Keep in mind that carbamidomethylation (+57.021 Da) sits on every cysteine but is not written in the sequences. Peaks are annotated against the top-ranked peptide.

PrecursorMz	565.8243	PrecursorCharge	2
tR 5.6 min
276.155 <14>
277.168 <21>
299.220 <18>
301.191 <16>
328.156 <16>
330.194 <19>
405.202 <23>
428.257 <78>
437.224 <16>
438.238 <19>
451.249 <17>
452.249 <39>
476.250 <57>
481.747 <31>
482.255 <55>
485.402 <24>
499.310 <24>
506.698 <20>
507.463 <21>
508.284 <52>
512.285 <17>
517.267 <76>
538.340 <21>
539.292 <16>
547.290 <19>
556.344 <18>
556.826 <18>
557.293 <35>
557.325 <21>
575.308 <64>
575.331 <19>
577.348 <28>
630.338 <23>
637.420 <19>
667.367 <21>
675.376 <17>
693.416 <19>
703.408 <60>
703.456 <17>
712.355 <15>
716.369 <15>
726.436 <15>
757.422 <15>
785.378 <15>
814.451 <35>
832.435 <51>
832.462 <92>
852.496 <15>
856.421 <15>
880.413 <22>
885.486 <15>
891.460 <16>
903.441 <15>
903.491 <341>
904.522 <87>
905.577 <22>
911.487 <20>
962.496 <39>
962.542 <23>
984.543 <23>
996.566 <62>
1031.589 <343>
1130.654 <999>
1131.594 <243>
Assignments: {"276.155": "y2", "405.202": "y3", "575.308": "y5", "703.408": "y6", "832.435": "y7", "903.491": "y8", "452.249": "y8^2+", "1031.589": "y9", "428.257": "b4", "556.344": "b5", "984.543": "b9", "557.293": "y5-H2O", "814.451": "y7-H2O", "885.486": "y8-H2O", "538.340": "b5-H2O", "637.420": "b6-H2O", "556.826": "parent-H2O^2+", "557.325": "parent-NH3^2+", "1130.654": "parent"}
Possible identities:
  VKAEKVAEEK, 0.99
Modifications: none
Formula: C49H87N13O17
Calculated monoisotopic mass: 1129.6343 Da
Backbone bonds with an ion: 8 of 9
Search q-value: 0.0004
Precursor neutral mass: 1129.634 Da
Order not shown by the fragments: V6-A7

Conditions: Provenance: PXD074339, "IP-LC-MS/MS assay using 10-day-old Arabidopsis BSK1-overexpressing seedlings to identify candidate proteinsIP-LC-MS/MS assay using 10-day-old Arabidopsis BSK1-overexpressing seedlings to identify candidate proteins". Biological source: Arabidopsis thaliana. Experimental condition: material: seedlings; time: 10 days; extract: anti-GFP immunoprecipitation. Digestion protease: trypsin. Setup: timsTOF Pro, CID.